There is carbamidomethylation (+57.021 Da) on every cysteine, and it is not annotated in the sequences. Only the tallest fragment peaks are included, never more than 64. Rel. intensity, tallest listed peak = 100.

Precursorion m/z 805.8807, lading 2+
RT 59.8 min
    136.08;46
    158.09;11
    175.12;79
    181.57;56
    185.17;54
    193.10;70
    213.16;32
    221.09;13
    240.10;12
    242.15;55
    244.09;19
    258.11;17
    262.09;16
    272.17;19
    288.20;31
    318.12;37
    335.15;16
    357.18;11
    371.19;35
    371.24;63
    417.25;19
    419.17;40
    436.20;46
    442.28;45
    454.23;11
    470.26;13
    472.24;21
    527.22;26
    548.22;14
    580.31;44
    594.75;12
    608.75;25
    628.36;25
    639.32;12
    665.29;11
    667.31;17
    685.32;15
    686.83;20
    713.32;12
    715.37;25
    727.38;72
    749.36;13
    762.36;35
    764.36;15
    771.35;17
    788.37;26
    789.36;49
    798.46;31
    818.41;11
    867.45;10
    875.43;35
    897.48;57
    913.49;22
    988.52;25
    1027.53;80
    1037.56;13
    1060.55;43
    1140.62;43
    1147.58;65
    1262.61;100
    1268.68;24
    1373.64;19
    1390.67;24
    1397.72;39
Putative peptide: GYQDSYK(ac)FYELR
Probability: 99%
Also possible: none
PTMs: acetylation on K7
Formula: C75H103N17O23
Theoretical neutral mass: 1609.7413 Da
Intensity explained: 35%
Cleavages seen: 10 of 11
Measured neutral mass: 1609.747 Da
Fragment ions:
    136.08;46 (Imm-Y)
    158.09;11 (y1-NH3)
    175.12;79 (y1)
    181.57;56 (unassigned)
    185.17;54 (unassigned)
    193.10;70 (a2)
    213.16;32 (unassigned)
    221.09;13 (b2)
    240.10;12 (unassigned)
    242.15;55 (unassigned)
    244.09;19 (unassigned)
    258.11;17 (unassigned)
    262.09;16 (unassigned)
    272.17;19 (unassigned)
    288.20;31 (y2)
    318.12;37 (unassigned)
    335.15;16 (unassigned)
    357.18;11 (unassigned)
    371.19;35 (unassigned)
    371.24;63 (unassigned)
    417.25;19 (y3)
    419.17;40 (unassigned)
    436.20;46 (unassigned)
    442.28;45 (unassigned)
    454.23;11 (unassigned)
    470.26;13 (unassigned)
    472.24;21 (unassigned)
    527.22;26 (unassigned)
    548.22;14 (unassigned)
    580.31;44 (y4)
    594.75;12 (unassigned)
    608.75;25 (unassigned)
    628.36;25 (unassigned)
    639.32;12 (unassigned)
    665.29;11 (unassigned)
    667.31;17 (unassigned)
    685.32;15 (unassigned)
    686.83;20 (y10-H2O++)
    713.32;12 (unassigned)
    715.37;25 (unassigned)
    727.38;72 (y5)
    749.36;13 (unassigned)
    762.36;35 (unassigned)
    764.36;15 (unassigned)
    771.35;17 (unassigned)
    788.37;26 (unassigned)
    789.36;49 (unassigned)
    798.46;31 (unassigned)
    818.41;11 (unassigned)
    867.45;10 (unassigned)
    875.43;35 (unassigned)
    897.48;57 (y6)
    913.49;22 (unassigned)
    988.52;25 (unassigned)
    1027.53;80 (unassigned)
    1037.56;13 (unassigned)
    1060.55;43 (y7)
    1140.62;43 (unassigned)
    1147.58;65 (y8)
    1262.61;100 (y9)
    1268.68;24 (unassigned)
    1373.64;19 (y10-NH3)
    1390.67;24 (y10)
    1397.72;39 (unassigned)

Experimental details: The specimen is from Saccharomyces cerevisiae. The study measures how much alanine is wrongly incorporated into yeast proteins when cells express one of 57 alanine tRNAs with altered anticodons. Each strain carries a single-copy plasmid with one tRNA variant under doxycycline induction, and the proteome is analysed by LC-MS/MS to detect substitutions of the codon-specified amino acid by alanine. The sample: material: cells; medium: medium lacking leucine and uracil. Digestion protease: trypsin. Measured on Orbitrap Eclipse (HCD).